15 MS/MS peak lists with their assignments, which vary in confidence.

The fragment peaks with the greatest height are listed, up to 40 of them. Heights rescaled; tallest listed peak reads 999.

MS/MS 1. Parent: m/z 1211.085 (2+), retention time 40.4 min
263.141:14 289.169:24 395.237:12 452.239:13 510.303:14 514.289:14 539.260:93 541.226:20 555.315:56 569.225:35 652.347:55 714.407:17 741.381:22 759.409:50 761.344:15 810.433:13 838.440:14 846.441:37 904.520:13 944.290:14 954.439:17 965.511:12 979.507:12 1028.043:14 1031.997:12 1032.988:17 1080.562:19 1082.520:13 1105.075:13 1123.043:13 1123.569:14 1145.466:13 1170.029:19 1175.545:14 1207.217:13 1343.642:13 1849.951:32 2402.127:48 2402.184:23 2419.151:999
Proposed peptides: {"LAAEGLGFSYAEPNYWISYGGR": "60%"}
What each peak is: y5 539.260 | y6 652.347 | b6 555.315 | b8 759.409 | b9 846.441

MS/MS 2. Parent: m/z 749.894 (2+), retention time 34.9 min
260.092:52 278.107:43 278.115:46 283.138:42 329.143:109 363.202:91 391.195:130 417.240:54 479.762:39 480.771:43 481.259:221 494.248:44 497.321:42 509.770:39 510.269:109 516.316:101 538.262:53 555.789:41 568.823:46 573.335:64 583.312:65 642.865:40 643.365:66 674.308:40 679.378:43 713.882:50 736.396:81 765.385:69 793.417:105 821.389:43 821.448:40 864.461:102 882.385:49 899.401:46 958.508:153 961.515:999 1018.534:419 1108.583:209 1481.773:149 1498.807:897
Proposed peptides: {"DVNLVHSAFEVLR": "90%"}
Calculated mass: 1497.7940 Da
Order taken from the database: D1-V2, L4-V5, A8-F9, E10-R13
What each peak is: y4 516.316 | y7 821.448 | y8 958.508 | y8++ 479.762 | y11++ 642.865 | b3 329.143 | b7 765.385 | parent 1498.807

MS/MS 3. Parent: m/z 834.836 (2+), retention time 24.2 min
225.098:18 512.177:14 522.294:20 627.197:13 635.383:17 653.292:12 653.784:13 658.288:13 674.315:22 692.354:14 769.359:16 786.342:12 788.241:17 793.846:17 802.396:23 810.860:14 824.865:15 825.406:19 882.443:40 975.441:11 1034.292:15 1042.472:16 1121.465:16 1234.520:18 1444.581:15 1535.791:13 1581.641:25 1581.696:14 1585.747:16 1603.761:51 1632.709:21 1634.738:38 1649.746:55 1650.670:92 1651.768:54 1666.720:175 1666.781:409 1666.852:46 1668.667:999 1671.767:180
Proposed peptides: {"SHDGDDC(+57.02)SC(+57.02)LFDLK": "90%"}
Calculated mass: 1667.6556 Da
Order taken from the database: D3-D5, S8-C9, F11-K14
What each peak is: y4 522.294 | y5 635.383 | y7 882.443 | y8 1042.472 | y12 1444.581 | y13 1581.641 | b2 225.098 | b5 512.177 | b6 627.197 | b9 1034.292 | parent 1668.667

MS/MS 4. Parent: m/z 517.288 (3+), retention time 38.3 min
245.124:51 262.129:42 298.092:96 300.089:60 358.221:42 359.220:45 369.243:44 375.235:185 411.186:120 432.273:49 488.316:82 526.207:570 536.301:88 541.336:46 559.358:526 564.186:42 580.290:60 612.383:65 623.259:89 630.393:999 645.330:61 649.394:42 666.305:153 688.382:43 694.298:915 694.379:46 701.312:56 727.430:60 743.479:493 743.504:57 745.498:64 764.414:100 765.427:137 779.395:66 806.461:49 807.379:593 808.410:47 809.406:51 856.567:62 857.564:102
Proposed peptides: {"HC(+57.02)IDPALIAAIISR": "99%"}
Calculated mass: 1548.8446 Da
Order taken from the database: H1-C2, I12-S13
What each peak is: y3 375.235 | y4 488.316 | y5 559.358 | y6 630.393 | y7 743.479 | y8 856.567 | b2 298.092 | b3 411.186 | b4 526.207 | b5 623.259 | b6 694.298 | b7 807.379 | b13++ 688.382 | y2-NH3 245.124 | y6-H2O 612.383 | a6 666.305

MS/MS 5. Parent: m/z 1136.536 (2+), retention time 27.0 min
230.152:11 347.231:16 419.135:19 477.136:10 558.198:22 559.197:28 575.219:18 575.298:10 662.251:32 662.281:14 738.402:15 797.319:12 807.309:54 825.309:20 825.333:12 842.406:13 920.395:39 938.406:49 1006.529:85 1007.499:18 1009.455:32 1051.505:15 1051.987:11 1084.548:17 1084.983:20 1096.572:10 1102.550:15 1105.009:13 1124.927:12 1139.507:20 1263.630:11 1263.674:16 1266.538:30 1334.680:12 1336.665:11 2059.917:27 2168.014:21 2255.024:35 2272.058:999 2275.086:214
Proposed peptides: {"NGSC(+57.02)GVSYIAQEPGNYEVSIK": "99%"}
Calculated mass: 2271.0478 Da
Order taken from the database: N1-S3, G5-V6, Q11-E12, P13-N15, Y16-V18, S19-K21
What each peak is: y3 347.231 | y6 738.402 | y9 1006.529 | y11 1263.630 | y12 1334.680 | y18++ 1007.499 | b4 419.135 | b6 575.219 | b7 662.251 | b8 825.309 | b9 938.406 | b10 1009.455 | b12 1266.538 | b6-NH3 558.198 | b8-H2O 807.309 | b9-H2O 920.395 | parent 2272.058

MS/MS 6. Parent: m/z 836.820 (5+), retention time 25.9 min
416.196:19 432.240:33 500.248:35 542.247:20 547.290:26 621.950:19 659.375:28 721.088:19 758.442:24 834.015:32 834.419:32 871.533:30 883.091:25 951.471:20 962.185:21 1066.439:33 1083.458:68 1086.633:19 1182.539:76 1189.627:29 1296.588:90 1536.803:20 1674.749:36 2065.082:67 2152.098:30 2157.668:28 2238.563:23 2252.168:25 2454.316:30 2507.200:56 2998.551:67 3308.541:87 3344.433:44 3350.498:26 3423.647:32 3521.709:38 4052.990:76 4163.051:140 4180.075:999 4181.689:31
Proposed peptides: {"KGC(+57.02)QHSQGAEVNTISEHTETLHLSPHITTDLVVQGVEK": "60%"}
What each peak is: y4 432.240 | y6 659.375 | y7 758.442 | y8 871.533 | y22 2454.316 | y26+++ 962.185 | y27 2998.551 | b10 1083.458 | b11 1182.539 | b12 1296.588 | b17+++ 621.950 | b32 3521.709 | b10-NH3 1066.439 | parent 4180.075

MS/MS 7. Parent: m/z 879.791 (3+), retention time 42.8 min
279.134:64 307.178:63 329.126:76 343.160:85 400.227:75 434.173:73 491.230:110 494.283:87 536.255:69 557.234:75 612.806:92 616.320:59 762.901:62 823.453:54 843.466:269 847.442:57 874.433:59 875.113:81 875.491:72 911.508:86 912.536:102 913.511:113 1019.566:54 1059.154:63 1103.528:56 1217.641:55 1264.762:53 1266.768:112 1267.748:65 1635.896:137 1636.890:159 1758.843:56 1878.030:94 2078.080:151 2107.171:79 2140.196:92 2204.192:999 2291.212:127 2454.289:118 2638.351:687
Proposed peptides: {"VSC(+57.02)SPASAQLLSVLQGLM(+15.99)HLEPAGR": "90%"}
Calculated mass: 2636.3414 Da
Order taken from the database: V1-C3, A6-A8, L11-L14, Q15-E21, P22-R25
What each peak is: y4 400.227 | y11++ 612.806 | y15 1636.890 | y16++ 875.491 | y17 1878.030 | y20 2107.171 | y21 2204.192 | y22 2291.212 | b4 434.173 | y21-CH4SO 2140.196 | b3-H2O 329.126 | internal SPAS 343.160

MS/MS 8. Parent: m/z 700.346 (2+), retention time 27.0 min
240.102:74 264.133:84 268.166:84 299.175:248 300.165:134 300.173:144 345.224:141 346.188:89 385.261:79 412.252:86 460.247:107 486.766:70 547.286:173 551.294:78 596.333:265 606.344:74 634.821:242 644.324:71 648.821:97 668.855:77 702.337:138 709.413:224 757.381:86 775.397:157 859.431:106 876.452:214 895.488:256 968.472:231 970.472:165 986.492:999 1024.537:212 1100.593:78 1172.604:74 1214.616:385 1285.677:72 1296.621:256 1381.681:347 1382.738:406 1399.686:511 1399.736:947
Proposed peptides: {"NNFEWILHGNR": "99%"}
Calculated mass: 1398.6793 Da
Order taken from the database: N1-F3, L7-H8, G9-R11
What each peak is: y3 346.188 | y5 596.333 | y6 709.413 | y7 895.488 | y8 1024.537 | y10-NH3++ 634.821 | parent 1399.686

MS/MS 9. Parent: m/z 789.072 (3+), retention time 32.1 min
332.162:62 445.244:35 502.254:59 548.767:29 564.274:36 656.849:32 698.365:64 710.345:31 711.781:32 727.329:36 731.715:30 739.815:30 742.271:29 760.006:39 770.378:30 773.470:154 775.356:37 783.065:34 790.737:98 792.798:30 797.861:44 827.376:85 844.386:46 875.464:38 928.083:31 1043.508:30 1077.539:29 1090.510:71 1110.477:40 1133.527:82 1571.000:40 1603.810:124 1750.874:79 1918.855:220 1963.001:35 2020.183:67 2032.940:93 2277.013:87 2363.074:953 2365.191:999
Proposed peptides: {"SSVEVLFHSQDEPHPLQFLR": "90%"}
Calculated mass: 2364.1862 Da
Order taken from the database: S1-V5, H8-H14, P15-R20
What each peak is: y6 773.470 | y13 1603.810 | y14 1750.874 | b5 502.254 | parent-H2O+++ 783.065 | parent 2365.191

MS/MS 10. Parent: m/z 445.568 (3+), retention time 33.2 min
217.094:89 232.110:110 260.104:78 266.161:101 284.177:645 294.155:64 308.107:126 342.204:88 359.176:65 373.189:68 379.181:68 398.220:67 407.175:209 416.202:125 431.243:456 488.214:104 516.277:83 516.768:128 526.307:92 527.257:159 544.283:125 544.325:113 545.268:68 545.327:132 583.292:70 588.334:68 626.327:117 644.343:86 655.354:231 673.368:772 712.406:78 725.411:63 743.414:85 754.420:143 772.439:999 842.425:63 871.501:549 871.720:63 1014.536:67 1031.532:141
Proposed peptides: {"GVFC(+57.02)VVEIFHK": "99%"}
Calculated mass: 1333.6853 Da
Order taken from the database: G1-F3, H10-K11
What each peak is: y2 284.177 | y3 431.243 | y4 544.325 | y5 673.368 | y6 772.439 | y7 871.501 | y8 1031.532 | y8++ 516.277 | y2-H2O 266.161 | y5-H2O 655.354 | y6-H2O 754.420 | internal FC(+57.02) 308.107 | internal VEI 342.204 | internal C(+57.02)VV 359.176 | internal IFH 398.220 | internal VFC(+57.02) 407.175

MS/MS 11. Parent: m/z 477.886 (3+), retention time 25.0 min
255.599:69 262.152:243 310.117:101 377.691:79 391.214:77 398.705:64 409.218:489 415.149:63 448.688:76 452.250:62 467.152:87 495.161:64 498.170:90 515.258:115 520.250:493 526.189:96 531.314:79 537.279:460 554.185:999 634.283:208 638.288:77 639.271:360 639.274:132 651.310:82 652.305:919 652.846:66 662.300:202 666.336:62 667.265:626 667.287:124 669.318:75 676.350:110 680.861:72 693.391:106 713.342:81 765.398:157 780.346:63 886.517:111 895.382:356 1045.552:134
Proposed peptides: {"DEDHGILDQFSR": "99%"}
Calculated mass: 1430.6426 Da
Order taken from the database: D1-G5, S11-R12
What each peak is: y2 262.152 | y3 409.218 | y4 537.279 | y5 652.305 | y6 765.398 | b5 554.185 | b6 667.265 | b7 780.346 | b8 895.382 | y3-H2O 391.214 | y4-NH3 520.250 | a5 526.189 | a6 639.274 | internal DHG 310.117

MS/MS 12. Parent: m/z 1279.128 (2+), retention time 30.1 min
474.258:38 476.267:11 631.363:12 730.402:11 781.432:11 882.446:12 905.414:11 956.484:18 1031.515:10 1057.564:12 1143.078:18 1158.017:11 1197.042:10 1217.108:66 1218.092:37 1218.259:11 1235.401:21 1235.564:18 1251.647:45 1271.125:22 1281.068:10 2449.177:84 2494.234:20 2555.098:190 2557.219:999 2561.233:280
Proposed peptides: {"GSEPATYM(+15.99)PVSVAPPTPAWQPETK": "60%"}
What each peak is: y4 474.258 | y8 956.484 | y11 1251.647 | b12 1235.564 | parent 2557.219

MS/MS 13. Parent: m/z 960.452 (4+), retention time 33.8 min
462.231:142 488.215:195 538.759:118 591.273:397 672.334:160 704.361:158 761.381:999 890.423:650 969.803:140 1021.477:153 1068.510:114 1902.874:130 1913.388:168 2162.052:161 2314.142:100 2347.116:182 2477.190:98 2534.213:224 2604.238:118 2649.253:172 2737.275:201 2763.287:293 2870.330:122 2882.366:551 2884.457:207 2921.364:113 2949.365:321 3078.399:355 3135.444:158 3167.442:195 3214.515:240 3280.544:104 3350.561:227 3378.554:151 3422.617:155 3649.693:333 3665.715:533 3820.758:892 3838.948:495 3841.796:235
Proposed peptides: {"GDPFAALSVRPSAQPRPDPDSWGEDNWEGLEAESR": "90%"}
Calculated mass: 3837.7619 Da
Order taken from the database: G1-F4, S8-S21, W22-E24, A32-R35
What each peak is: y4 462.231 | y5 591.273 | y6 704.361 | y7 761.381 | y8 890.423 | y9++ 538.759 | y28 3167.442 | y29 3280.544 | y31 3422.617 | b5 488.215 | b7 672.334 | b21 2162.052 | b24 2534.213 | b25 2649.253 | b26 2763.287 | b27 2949.365 | b28 3078.399 | b29 3135.444 | y33-NH3 3649.693 | a27 2921.364

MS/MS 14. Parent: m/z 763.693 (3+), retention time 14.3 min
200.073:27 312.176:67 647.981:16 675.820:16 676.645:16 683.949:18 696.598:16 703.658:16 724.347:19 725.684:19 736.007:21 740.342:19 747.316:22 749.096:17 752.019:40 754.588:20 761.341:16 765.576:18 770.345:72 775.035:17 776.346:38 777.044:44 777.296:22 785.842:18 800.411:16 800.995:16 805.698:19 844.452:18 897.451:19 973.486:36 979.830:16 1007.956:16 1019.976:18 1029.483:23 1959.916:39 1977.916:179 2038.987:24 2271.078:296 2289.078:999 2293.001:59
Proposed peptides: {"DRDREPYFDRPSNITDHR": "60%"}
What each peak is: y2 312.176 | b10++ 675.820 | b11++ 724.347 | b16 1977.916 | b16-H2O 1959.916 | parent 2289.078

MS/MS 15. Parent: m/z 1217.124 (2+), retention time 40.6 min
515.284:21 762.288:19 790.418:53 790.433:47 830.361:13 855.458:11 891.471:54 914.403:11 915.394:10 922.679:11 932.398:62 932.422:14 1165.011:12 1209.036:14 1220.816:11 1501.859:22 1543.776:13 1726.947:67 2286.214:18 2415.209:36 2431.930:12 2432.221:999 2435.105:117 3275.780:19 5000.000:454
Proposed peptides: {"SSEASQGDGLPSLLSLTPVQQYR": "60%"}
What each peak is: y6 790.418 | y7 891.471 | y13 1501.859 | b8 762.288 | b10 932.398 | b10-H2O 914.403

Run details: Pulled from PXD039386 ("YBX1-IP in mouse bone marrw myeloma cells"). Source organism: Mus musculus. Sample details: material: bone marrow myeloma cells; treatment: immunoprecipitation with anti-YBX1 antibody; extract: YBX1 immunoprecipitate, in-gel trypsin digest. Protein digestion was performed with trypsin. For these measurements the instrument was Q Exactive HF and fragmentation was done by CID.